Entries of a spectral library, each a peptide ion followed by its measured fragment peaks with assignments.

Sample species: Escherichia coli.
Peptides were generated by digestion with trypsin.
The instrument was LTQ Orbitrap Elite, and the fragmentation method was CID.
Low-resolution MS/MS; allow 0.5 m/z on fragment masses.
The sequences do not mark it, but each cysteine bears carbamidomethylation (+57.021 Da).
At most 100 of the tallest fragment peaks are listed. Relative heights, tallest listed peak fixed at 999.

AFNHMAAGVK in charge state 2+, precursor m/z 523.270
{917.31, 122}
{900.42, 109} [b9 13C]
{899.33, 453} [b9]
{846.80, 76}
{828.49, 278} [y8 13C]
{827.43, 609} [y8]
{817.39, 246}
{802.85, 143}
{800.36, 140} [b8]
{758.67, 214}
{743.22, 212} [b7]
{732.87, 134}
{714.50, 282} [y7 13C]
{713.41, 877} [y7]
{705.75, 89}
{681.41, 102}
{673.47, 80} [b6 13C]
{672.33, 261} [b6]
{671.34, 85}
{654.05, 117}
{602.24, 233}
{601.24, 238} [b5]
{590.36, 148}
{577.36, 284} [y6 13C]
{576.20, 629} [y6]
{575.38, 75}
{547.65, 100}
{543.35, 96}
{542.18, 116}
{515.10, 526} [precursor-NH3^2+]
{514.12, 421} [precursor-H2O^2+]
{507.41, 84}
{506.23, 999}
{505.12, 731}
{495.28, 165}
{489.08, 244}
{488.15, 325} [y9^2+]
{487.28, 89}
{480.29, 115}
{479.35, 197}
{472.06, 87}
{471.34, 274}
{470.12, 360} [b4]
{466.74, 82}
{452.24, 137} [b4-H2O]
{446.86, 123}
{445.33, 669} [y5]
{444.29, 120}
{442.15, 257}
{428.23, 80}
{426.09, 91}
{425.24, 143}
{414.09, 839} [y8^2+]
{413.27, 83}
{412.24, 103}
{410.36, 241}
{408.31, 105}
{376.27, 150}
{375.08, 134} [y4 13C]
{374.13, 387} [y4]
{361.05, 80}
{359.14, 143}
{356.13, 121}
{349.19, 90}
{340.11, 160}
{339.04, 134}
{333.20, 125} [b3]
{315.19, 110} [b3-H2O]
{304.19, 78}
{303.28, 182} [y3]
{299.17, 94}
{287.15, 126}
{286.07, 111}
{282.93, 89}
{278.14, 103}
{270.96, 81}
{270.04, 139}
{269.19, 225}
{263.12, 87}
{262.11, 367}
{251.98, 316}
{250.96, 118}
{246.07, 81}
{244.99, 145}
{244.08, 107}
{238.19, 104}
{235.07, 150}
{228.05, 119}
{227.07, 176}
{226.03, 216}
{220.01, 144}
{219.15, 439} [b2]
{218.23, 107}
{198.01, 76}
{192.93, 283}
{190.94, 600} [a2]
{183.08, 111}
{181.02, 100}
{176.06, 87}
{174.92, 731}
How sure: near certain, 99%

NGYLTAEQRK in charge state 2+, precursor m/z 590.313
{1051.29, 36}
{1034.52, 21}
{1033.38, 22} [b9]
{1008.58, 19}
{909.56, 19}
{846.31, 185} [y7 13C]
{845.33, 519} [y7]
{828.31, 31} [y7-NH3]
{827.28, 27}
{749.39, 26}
{733.22, 258} [y6 13C]
{732.24, 745} [y6]
{731.18, 25} [b7-H2O]
{717.26, 39}
{715.27, 62} [y6-NH3]
{714.25, 48} [y6-H2O]
{670.28, 17}
{632.20, 103} [y5 13C]
{631.19, 380} [y5]
{614.19, 27} [y5-NH3]
{613.25, 25} [y5-H2O]
{604.19, 50}
{603.16, 24}
{602.08, 27} [b6-H2O]
{582.27, 51}
{581.56, 160}
{574.04, 22}
{573.12, 90}
{572.25, 147}
{571.13, 34}
{561.17, 41} [y4 13C]
{560.18, 228} [y4]
{559.21, 18}
{554.70, 23}
{549.07, 45} [b5]
{547.09, 18}
{546.31, 17}
{543.28, 20}
{542.21, 32} [y4-H2O]
{538.30, 18}
{533.24, 71}
{532.04, 77} [b5-NH3]
{531.17, 44} [b5-H2O]
{529.82, 24}
{526.06, 21}
{525.18, 52}
{514.99, 18}
{513.97, 33}
{504.85, 106} [y8^2+]
{503.07, 36}
{488.10, 19}
{474.39, 59}
{472.02, 26}
{449.21, 20} [b4 13C]
{448.10, 60} [b4]
{444.06, 24}
{442.96, 27}
{432.10, 79} [y3 13C]
{431.10, 354} [y3]
{430.05, 25} [b4-H2O]
{423.01, 37}
{420.17, 21}
{419.05, 25}
{415.19, 26}
{414.03, 35}
{413.11, 25} [y3-H2O]
{403.30, 17}
{398.22, 17}
{397.25, 24}
{391.05, 19}
{390.10, 20}
{389.03, 25}
{373.03, 20}
{366.94, 18}
{362.05, 33}
{361.19, 42}
{335.92, 170}
{334.96, 999} [b3]
{333.90, 24}
{329.99, 47}
{329.04, 22}
{317.94, 95} [b3-NH3]
{316.98, 82} [b3-H2O]
{306.90, 67}
{303.99, 18}
{303.02, 73} [y2]
{300.08, 36}
{289.99, 78}
{289.04, 36}
{285.02, 24} [y2-H2O]
{276.94, 38}
{275.91, 125}
{248.96, 35}
{243.22, 19}
{229.87, 59}
{220.82, 18}
{216.92, 17}
{200.86, 22}
{192.94, 17}
{171.92, 42} [b2]
How sure: near certain, 99%

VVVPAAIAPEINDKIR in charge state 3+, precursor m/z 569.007
{1056.72, 14}
{987.47, 12}
{893.63, 12}
{891.43, 12}
{883.78, 12}
{842.67, 17}
{838.62, 13}
{804.50, 26}
{803.79, 26} [y15^2+]
{796.90, 12}
{771.38, 16}
{770.48, 13}
{759.39, 15}
{755.03, 12}
{754.12, 462} [y14^2+]
{748.87, 54}
{742.59, 12}
{705.59, 64}
{704.54, 999} [y13^2+]
{659.46, 12}
{585.53, 13}
{584.86, 23} [y10^2+]
{561.45, 17}
{560.42, 56}
{559.54, 13}
{554.91, 16}
{553.87, 17}
{552.30, 36}
{551.37, 107}
{550.25, 50}
{541.35, 75}
{540.37, 86}
{537.49, 30} [b6]
{533.22, 22}
{532.26, 18}
{525.33, 17}
{524.48, 31}
{523.33, 27}
{522.47, 13}
{521.45, 15}
{504.17, 21}
{503.17, 86} [y14^3+]
{502.44, 27}
{500.20, 13}
{495.31, 14}
{492.76, 45} [y8^2+]
{482.62, 16}
{480.22, 12}
{470.09, 117} [y13^3+]
{469.39, 27}
{468.27, 14}
{467.31, 21}
{466.36, 12}
{456.22, 41}
{455.34, 50}
{452.04, 19}
{445.19, 14}
{439.23, 16}
{438.30, 26}
{435.35, 12}
{423.19, 14}
{422.29, 15}
{419.27, 19}
{417.21, 12}
{416.29, 22} [y3]
{411.35, 16}
{385.26, 19}
{384.38, 12}
{380.09, 23}
{368.33, 17}
{358.32, 16}
{356.27, 18}
{355.24, 13}
{341.05, 12}
{339.27, 14}
{325.03, 12}
{321.70, 12}
{315.17, 13}
{309.22, 15}
{299.23, 57}
{298.12, 372} [b3]
{297.44, 29}
{296.18, 15}
{275.11, 18}
{258.04, 14}
{254.18, 42}
{253.08, 135}
{249.19, 13}
{243.09, 21}
{239.08, 14}
{226.20, 20}
{225.24, 30}
{214.22, 12}
{211.15, 22}
{209.09, 16}
{200.11, 37}
{199.07, 528} [b2]
{172.08, 33}
{171.14, 213} [a2]
{169.07, 18}
How sure: very likely, 90%

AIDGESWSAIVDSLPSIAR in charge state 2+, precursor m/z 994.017
{1723.93, 49} [b17-H2O]
{1681.62, 31}
{1514.68, 53}
{1513.99, 49}
{1501.77, 70} [y14]
{1445.86, 83}
{1445.25, 36}
{1444.46, 154} [b14]
{1427.91, 49} [b14-H2O 13C]
{1426.76, 64} [b14-H2O]
{1415.98, 39}
{1414.93, 71}
{1408.71, 49}
{1338.76, 54}
{1331.66, 192} [b13]
{1320.75, 46}
{1316.57, 41}
{1313.27, 54}
{1311.77, 71}
{1303.64, 34}
{1296.67, 52}
{1295.67, 39}
{1245.57, 156}
{1244.66, 57} [b12]
{1229.81, 116} [y12 13C]
{1228.85, 148} [y12]
{1217.72, 83}
{1185.54, 35}
{1142.54, 35} [y11 13C]
{1141.55, 165} [y11]
{1130.83, 68}
{1129.51, 233} [b11]
{1111.58, 56} [b11-H2O]
{1099.51, 43}
{1084.49, 51}
{1071.67, 120} [y10 13C]
{1070.51, 254} [y10]
{1032.81, 33}
{1031.54, 120}
{1030.55, 66} [b10]
{1016.67, 39}
{1013.55, 55}
{1012.70, 74}
{976.55, 92}
{959.50, 54}
{958.52, 171} [y9 13C]
{957.45, 605} [y9]
{950.02, 44}
{931.32, 39}
{918.53, 65} [b9 13C]
{917.47, 159} [b9]
{904.72, 39}
{900.49, 61}
{899.58, 93}
{882.34, 44}
{872.33, 32}
{861.99, 44}
{859.52, 181} [y8 13C]
{858.45, 408} [y8]
{846.27, 62} [b8]
{840.60, 31}
{828.56, 85} [b8-H2O]
{822.62, 33}
{814.46, 31}
{809.30, 55}
{804.35, 66}
{790.54, 71}
{786.43, 56}
{759.49, 49} [b7]
{744.67, 52} [y7 13C]
{743.55, 266} [y7]
{733.36, 52}
{711.65, 42}
{696.38, 62}
{681.42, 31}
{657.68, 47}
{656.40, 125} [y6]
{651.61, 32}
{647.59, 32}
{644.46, 38}
{631.32, 36}
{584.32, 41}
{544.46, 169} [y5 13C]
{543.26, 999} [y5]
{542.22, 68}
{537.53, 37}
{534.71, 32}
{527.24, 60}
{513.95, 46}
{495.37, 39}
{484.18, 46}
{446.20, 66} [y4]
{444.52, 32}
{442.14, 34}
{400.36, 54}
{397.65, 37}
{396.13, 54}
{302.01, 60}
{300.17, 61} [b3]
{298.15, 79}
How sure: near certain, 99%

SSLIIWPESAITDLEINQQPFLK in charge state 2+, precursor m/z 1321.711
{1945.11, 587}
{1943.96, 647} [y17 13C]
{1943.07, 999} [y17]
{1927.83, 177}
{1907.98, 85}
{1896.67, 109}
{1847.50, 82}
{1770.24, 93}
{1768.96, 94} [b16]
{1758.63, 91}
{1717.10, 134} [y15]
{1699.73, 113}
{1657.26, 317}
{1632.09, 100}
{1583.71, 74}
{1558.65, 194} [y13]
{1540.92, 189}
{1526.79, 142} [b14]
{1509.71, 75} [b14-NH3]
{1452.41, 85}
{1449.45, 79}
{1447.88, 164}
{1446.05, 315} [y12]
{1445.41, 162}
{1426.88, 96}
{1411.99, 84}
{1408.94, 66}
{1355.54, 71}
{1346.82, 93}
{1345.56, 190}
{1344.70, 101} [y11]
{1310.54, 65}
{1303.93, 339}
{1282.71, 118}
{1280.60, 69} [b12-H2O]
{1273.75, 67}
{1261.90, 79}
{1247.44, 76}
{1243.56, 117}
{1230.18, 120}
{1229.42, 325} [y10]
{1207.72, 329}
{1206.61, 163}
{1198.48, 249}
{1185.42, 83}
{1180.90, 76}
{1176.67, 99}
{1168.69, 79}
{1167.70, 118}
{1126.28, 134}
{1119.57, 97}
{1117.75, 230} [y9 13C]
{1116.59, 272} [y9]
{1101.58, 70}
{1096.62, 85}
{1086.15, 112}
{1077.89, 159}
{1071.40, 124}
{1065.89, 130}
{1054.69, 122}
{1049.36, 124}
{1040.72, 64}
{1014.82, 162}
{1013.33, 139} [b9]
{999.67, 107}
{987.58, 143} [y8]
{956.27, 85}
{926.30, 95} [b8]
{899.99, 128}
{883.30, 64}
{875.74, 338}
{874.45, 454} [y7]
{864.13, 113}
{857.44, 91} [y7-NH3]
{845.12, 92}
{821.43, 65}
{819.91, 143}
{803.04, 126}
{790.18, 102}
{719.39, 143}
{700.53, 811} [b6]
{695.50, 95}
{683.50, 72}
{678.51, 87}
{672.41, 102} [a6]
{669.33, 144}
{664.71, 78}
{655.66, 100}
{615.62, 89}
{587.86, 87}
{566.93, 67}
{545.19, 77}
{542.24, 65}
{536.24, 79}
{526.28, 108}
{514.19, 298} [b5]
{505.31, 157}
{504.33, 129} [y4]
{456.31, 226}
{401.29, 109} [b4]
How sure: near certain, 99%